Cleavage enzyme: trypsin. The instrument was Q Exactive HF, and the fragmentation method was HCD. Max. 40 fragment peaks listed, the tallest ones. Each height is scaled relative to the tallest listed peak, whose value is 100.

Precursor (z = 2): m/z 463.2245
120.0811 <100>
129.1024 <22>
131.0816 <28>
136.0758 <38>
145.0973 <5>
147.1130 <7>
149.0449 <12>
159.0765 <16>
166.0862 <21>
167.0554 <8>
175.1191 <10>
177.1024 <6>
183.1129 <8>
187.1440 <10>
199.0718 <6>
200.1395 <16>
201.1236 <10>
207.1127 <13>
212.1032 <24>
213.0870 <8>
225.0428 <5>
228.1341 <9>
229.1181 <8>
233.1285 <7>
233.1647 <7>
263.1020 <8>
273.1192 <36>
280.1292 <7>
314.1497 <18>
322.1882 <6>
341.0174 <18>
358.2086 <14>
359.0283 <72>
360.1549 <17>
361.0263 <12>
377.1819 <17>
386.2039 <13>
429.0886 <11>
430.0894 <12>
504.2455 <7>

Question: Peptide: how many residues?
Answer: It contains 8 residues.

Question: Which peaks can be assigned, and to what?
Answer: 120.0811: F immonium, 131.0816: a2+, 136.0758: Y immonium, 159.0765: b2+, 166.0862: y1+, 200.1395: internal-NI-CO, 212.1032: internal-PN, 228.1341: internal-NI, 263.1020: y2-NH3+, 273.1192: b3+, 280.1292: y2+, 358.2086: a4+, 360.1549: y3-NH3+, 377.1819: y3+, 386.2039: b4+

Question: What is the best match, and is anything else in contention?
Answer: SANIYPNF (prob. 99%)

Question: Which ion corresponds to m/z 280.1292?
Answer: The signal at m/z 280.1292 corresponds to y2+, namely the last 2 residues (NF), charge 1+.

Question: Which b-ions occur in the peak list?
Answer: b2, b3 and b4.

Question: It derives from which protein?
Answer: NADH dehydrogenase [ubiquinone] 1 beta subcomplex subunit 4 (Ndufb4, Q9CQC7), residues 73 to 80.

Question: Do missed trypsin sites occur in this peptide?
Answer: There are none.